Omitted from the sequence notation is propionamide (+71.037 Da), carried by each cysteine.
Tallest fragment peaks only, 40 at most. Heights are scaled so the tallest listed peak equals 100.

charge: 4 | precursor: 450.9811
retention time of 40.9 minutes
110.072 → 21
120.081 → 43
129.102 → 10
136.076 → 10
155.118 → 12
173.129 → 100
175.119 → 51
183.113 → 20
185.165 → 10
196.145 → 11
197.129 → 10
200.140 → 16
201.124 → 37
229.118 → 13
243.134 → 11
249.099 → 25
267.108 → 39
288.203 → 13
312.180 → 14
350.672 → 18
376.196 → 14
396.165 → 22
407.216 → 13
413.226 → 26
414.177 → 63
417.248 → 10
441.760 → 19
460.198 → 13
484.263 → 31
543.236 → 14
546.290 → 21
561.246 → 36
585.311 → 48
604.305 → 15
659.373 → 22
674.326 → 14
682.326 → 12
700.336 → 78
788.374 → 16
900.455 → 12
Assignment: EHFFLNISLDTATHR 50%; or EHFFLNLSLDTATHR 50%
Neutral mass: 1799.895 Da
Ions assigned, assuming the first: 110.072: immonium H, 120.081: immonium F, 173.129: IS-CO internal, 175.119: y1, 183.113: IS-H2O internal, 201.124: IS internal, 229.118: LD internal, 249.099: b2-H2O, 267.108: b2, 312.180: y2, 350.672: y6 2+, 396.165: b3-H2O, 407.216: y7 2+, 413.226: y3, 414.177: b3, 484.263: y4, 543.236: b4-H2O, 561.246: b4, 585.311: y5, 674.326: b5, 682.326: y6-H2O, 700.336: y6, 788.374: b6, 900.455: y8

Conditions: Digestion enzyme: trypsin. Spectra were acquired on Q Exactive.